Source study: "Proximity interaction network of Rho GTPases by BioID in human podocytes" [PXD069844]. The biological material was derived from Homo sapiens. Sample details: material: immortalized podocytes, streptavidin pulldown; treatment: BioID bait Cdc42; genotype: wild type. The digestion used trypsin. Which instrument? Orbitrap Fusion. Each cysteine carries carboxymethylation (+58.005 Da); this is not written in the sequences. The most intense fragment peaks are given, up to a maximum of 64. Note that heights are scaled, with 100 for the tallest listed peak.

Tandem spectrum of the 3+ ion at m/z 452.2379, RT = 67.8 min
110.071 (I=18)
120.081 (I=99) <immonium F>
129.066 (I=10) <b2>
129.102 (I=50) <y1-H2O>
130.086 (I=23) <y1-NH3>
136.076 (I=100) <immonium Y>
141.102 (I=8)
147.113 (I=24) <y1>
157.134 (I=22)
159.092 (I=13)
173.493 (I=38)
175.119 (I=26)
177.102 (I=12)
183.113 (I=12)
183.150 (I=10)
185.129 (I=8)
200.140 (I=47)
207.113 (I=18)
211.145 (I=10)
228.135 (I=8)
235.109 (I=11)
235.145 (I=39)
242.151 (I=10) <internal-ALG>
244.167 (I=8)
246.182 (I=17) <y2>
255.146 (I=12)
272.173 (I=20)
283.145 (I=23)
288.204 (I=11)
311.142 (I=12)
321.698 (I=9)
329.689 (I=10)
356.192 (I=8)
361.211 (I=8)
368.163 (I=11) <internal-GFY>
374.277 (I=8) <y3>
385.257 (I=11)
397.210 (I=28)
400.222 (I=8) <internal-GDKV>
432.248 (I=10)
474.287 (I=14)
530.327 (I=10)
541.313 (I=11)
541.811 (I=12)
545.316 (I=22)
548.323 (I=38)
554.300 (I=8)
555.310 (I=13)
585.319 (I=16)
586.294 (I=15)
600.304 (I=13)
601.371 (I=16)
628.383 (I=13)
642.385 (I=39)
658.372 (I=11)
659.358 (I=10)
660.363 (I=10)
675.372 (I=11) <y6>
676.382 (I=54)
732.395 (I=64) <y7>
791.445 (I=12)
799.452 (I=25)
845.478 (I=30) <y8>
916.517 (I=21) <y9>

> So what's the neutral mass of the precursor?
Neutral mass: 1353.692 Da; formula: (m/z − 1.00728) × 3.

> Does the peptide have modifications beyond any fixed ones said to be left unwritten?
No, there is none to report.

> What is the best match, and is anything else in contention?
* AGFYALGEGDKVK, 99%
Probably co-isolated: NLQYLPR (2+), giving y1 175.119, b2 228.135, y2 272.173, b3 356.192, y3 385.257, y4 548.323, y5 676.382